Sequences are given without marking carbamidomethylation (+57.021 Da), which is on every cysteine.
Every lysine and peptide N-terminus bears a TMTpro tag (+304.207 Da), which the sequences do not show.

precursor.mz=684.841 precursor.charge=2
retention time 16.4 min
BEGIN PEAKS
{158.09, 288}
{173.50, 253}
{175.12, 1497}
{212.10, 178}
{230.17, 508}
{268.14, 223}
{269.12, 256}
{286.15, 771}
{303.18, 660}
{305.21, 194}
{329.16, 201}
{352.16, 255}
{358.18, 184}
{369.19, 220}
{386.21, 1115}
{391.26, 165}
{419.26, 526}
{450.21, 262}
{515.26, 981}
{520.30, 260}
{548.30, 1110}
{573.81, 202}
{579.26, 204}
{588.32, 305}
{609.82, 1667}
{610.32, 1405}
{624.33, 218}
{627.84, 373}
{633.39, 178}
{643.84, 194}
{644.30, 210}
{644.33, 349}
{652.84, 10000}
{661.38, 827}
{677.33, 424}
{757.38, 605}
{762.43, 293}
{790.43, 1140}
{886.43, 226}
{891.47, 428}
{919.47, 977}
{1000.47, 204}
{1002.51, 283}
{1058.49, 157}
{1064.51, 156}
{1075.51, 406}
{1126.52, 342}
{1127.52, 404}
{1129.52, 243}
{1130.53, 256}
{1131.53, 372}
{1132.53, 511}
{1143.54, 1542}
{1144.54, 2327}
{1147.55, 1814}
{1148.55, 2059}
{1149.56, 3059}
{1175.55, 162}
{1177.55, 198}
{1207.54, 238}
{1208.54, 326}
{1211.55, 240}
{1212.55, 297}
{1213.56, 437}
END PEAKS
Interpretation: NELEEM[Oxidation]QR
Certainty: 99%
Molecular formula: C49[13C]7H94N14[15N]2O21S | Monoisotopic mass: 1367.6676 Da | Share of listed intensity explained: 50% | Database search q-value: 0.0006 | Taxon: Rattus norvegicus | Observed mass: 1367.667 Da | Residues whose order the peaks leave open: none
Assigned peaks: 158.09 is y1-NH3 | 175.12 is y1 | 286.15 is y2-NH3 | 303.18 is y2 | 305.21 is whole tag | 386.21 is y3-CH4SO | 391.26 is a1 | 419.26 is b1 | 450.21 is y3 | 515.26 is y4-CH4SO | 520.30 is a2 | 548.30 is b2 | 579.26 is y4 | 633.39 is a3 | 644.30 is y5-CH4SO | 652.84 is parent-CH4SO(2+) | 661.38 is b3 | 757.38 is y6-CH4SO | 762.43 is a4 | 790.43 is b4 | 886.43 is y7-CH4SO | 891.47 is a5 | 919.47 is b5 | 1002.51 is b6-CH4SO

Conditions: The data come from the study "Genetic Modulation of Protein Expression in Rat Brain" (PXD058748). The sample originates from Rattus norvegicus. Experimental condition: material: whole brain. The digesting enzyme was trypsin. Fragmentation: HCD; instrument: Orbitrap Fusion.